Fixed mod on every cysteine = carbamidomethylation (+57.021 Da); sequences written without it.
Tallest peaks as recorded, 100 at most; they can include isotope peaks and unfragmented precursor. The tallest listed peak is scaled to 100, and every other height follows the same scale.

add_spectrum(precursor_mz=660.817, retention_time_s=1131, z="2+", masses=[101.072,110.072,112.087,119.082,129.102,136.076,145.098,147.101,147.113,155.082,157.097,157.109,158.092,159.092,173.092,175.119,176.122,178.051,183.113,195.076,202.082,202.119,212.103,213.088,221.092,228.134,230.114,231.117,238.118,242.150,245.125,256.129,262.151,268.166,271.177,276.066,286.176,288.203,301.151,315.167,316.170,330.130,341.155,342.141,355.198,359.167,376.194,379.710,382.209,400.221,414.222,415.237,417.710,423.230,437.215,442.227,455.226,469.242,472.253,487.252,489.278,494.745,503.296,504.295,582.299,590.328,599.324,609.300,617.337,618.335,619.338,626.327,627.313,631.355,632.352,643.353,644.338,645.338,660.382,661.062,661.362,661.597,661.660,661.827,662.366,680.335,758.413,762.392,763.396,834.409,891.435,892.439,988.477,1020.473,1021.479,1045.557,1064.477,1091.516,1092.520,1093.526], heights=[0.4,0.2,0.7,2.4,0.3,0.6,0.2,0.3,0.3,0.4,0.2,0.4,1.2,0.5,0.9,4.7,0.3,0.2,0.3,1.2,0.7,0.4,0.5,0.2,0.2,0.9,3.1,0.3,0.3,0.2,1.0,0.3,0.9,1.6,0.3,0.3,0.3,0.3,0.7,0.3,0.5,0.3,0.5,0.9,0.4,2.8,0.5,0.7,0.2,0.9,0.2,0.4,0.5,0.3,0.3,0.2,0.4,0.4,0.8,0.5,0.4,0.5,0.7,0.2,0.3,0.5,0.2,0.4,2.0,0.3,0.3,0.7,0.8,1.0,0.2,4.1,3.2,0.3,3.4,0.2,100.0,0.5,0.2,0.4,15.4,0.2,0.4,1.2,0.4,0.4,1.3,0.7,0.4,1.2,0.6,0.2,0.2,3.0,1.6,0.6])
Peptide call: TQAEEMQSQLR
Est. probability: 99%
Modified residues: none | Share of listed intensity explained: 14% | Backbone bonds with an ion: 8 of 10 | From protein: Uncharacterized protein (CHLRE_05g243151v5, A0A2K3DSC7) | Protein positions: 29-39 | Taxon: Chlamydomonas reinhardtii | Observed mass: 1319.619 Da
Peak assignments: 101.072 is imm Q, 112.087 is imm R-NH3, 157.109 is y(1)-H2O, 158.092 is y(1)-NH3, 175.119 is y(1), 176.122 is y(1) iso1, 202.119 is a(2), 212.103 is b(2)-H2O, 213.088 is b(2)-NH3, 230.114 is b(2), 231.117 is b(2) iso1, 271.177 is y(2)-NH3, 288.203 is y(2), 301.151 is b(3), 330.130 is internal-AEE, 437.215 is y(7)-H2O^2, 503.296 is y(4), 504.295 is y(4) iso1, 631.355 is y(5), 762.392 is y(6), 763.396 is y(6) iso1, 891.435 is y(7), 892.439 is y(7) iso1, 1020.473 is y(8), 1021.479 is y(8) iso1, 1091.516 is y(9), 1092.520 is y(9) iso1, 1093.526 is y(9) iso2

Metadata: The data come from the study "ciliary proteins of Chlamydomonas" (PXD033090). The origin of the sample is Chlamydomonas reinhardtii. Experimental condition: strain: 21gr (CC-1690, mt+); genotype: wild type; material: cilia. Proteins were digested with trypsin. The spectra come from Q Exactive HF, and fragmentation was by HCD.